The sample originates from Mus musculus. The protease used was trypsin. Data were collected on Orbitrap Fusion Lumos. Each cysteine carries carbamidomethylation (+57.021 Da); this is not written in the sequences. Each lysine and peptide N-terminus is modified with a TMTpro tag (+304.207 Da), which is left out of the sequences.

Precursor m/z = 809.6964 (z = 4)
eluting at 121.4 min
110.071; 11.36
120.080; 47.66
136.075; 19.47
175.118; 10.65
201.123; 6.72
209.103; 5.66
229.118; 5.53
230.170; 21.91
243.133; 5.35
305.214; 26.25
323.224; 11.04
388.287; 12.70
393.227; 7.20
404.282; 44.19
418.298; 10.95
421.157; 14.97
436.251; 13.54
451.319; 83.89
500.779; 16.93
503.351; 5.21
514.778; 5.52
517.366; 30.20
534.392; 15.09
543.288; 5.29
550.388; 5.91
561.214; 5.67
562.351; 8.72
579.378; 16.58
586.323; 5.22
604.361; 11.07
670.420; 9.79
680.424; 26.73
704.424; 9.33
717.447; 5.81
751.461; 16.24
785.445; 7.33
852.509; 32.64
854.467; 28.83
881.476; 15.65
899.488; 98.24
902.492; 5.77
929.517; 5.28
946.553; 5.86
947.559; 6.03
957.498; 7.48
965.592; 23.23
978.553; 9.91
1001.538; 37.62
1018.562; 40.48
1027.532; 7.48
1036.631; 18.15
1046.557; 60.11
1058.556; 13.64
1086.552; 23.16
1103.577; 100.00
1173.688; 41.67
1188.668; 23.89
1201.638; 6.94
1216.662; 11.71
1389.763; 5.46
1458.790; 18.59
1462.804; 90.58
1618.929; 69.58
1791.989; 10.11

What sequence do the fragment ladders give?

Precursor: m/z 809.6964; charge: 4+; neutral mass: 3234.756 Da.

y ladder as read from the C-terminus, with water plus a proton (19.018) as the base:
y1 451.319: +432.301 = K(+304.21)
y2 579.378: +128.059 = Q
y3 680.424: +101.046 = T
y4 751.461: +71.037 = A
y5 852.509: +101.048 = T
y6 965.592: +113.083 = L/I
y7 1036.631: +71.039 = A
y8 1173.688: +137.057 = H
y 1791.989: +618.301 = an unresolved gap
MH+ minus the last y ion: 1443.77 = an unresolved gap

Reading the b ions from the N-terminus, with a proton (1.007) as the start:
b1 404.282: +403.275 = V with the terminal +304.21
b2 517.366: +113.084 = L/I
b3 670.420: +153.054 = H(+15.99)
b4 785.445: +115.025 = D
b5 899.488: +114.043 = N
b6 1046.557: +147.069 = F
b7 1103.577: +57.020 = G
b8 1216.662: +113.085 = L/I

From b 1216.662, y 1791.989 and the neutral mass: 228.12 = a mass that would fit D + L/I, or E + V

The steps fix VLH(ox)DNFGL<gap 228.12><gap 618.301>HALTATQK, where a mass stands for residues that they leave open. Each L may be isoleucine.

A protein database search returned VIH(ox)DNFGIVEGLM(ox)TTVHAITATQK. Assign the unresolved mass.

228.12: VE, 228.111 by calculation
618.301: GLM(ox)TTV, 618.305 by calculation
The whole peptide comes to 3234.757 Da, against 3234.756 measured.

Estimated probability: 0.90
Marked peaks: 451.319 -> y1; 579.378 -> y2; 680.424 -> y3; 751.461 -> y4; 852.509 -> y5; 965.592 -> y6; 1036.631 -> y7; 1173.688 -> y8; 1791.989 -> y14; 404.282 -> b1; 517.366 -> b2; 670.420 -> b3; 785.445 -> b4; 393.227 -> b4(2+); 899.488 -> b5; 1046.557 -> b6; 1103.577 -> b7; 1216.662 -> b8; 562.351 -> y2-NH3; 514.778 -> b6-H2O(2+); 1086.552 -> b7-NH3; 543.288 -> b7-H2O(2+); 1018.562 -> a6; 1188.668 -> a8; 201.123 -> int(TV); 209.103 -> int(HA); 229.118 -> int(VE); 110.071 -> immonium H; 120.080 -> immonium F; 305.214 -> intact tag